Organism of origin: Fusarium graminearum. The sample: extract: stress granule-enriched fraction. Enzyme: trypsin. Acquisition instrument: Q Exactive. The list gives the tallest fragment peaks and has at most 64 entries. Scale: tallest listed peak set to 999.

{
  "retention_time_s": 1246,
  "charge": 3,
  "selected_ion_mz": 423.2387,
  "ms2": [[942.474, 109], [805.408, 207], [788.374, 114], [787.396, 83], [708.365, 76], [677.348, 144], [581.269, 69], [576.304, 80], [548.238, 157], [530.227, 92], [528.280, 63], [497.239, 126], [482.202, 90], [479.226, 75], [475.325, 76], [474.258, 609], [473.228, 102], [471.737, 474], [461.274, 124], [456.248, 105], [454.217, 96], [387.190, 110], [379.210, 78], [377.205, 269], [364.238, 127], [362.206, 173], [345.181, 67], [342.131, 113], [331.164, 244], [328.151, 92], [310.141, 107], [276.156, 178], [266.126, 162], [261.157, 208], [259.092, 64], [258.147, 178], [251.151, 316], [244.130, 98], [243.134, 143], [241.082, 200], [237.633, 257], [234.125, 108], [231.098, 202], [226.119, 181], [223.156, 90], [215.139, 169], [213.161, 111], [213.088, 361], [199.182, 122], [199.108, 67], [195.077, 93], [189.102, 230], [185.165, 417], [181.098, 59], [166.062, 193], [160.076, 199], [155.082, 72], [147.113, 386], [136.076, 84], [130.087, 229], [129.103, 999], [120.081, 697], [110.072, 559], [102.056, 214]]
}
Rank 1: VLIHQTDVTNK
Certainty: very high, 99%
Error: +0.8 ppm | Bonds covered: 9 of 10 | Source protein: Carrier domain-containing protein (FUG_LOCUS428818, A0A2H3G409) | Position in protein: 1092-1102 | Organism: Gibberella zeae
Explained peaks: 129.103 [y1-H2O], 110.072 [immonium H], 471.737 [y8^2], 185.165 [a2], 147.113 [y1], 130.087 [y1-NH3], 261.157 [y2], 805.408 [y7], 362.206 [y3], 677.348 [y6], 364.238 [internal LIH], 461.274 [y4], 213.161 [b2], 942.474 [y8], 244.130 [y2-NH3], 482.202 [internal HQTD], 787.396 [y7-H2O], 576.304 [y5], 379.210 [internal IHQ], 345.181 [y3-NH3], 528.280 [y9^2]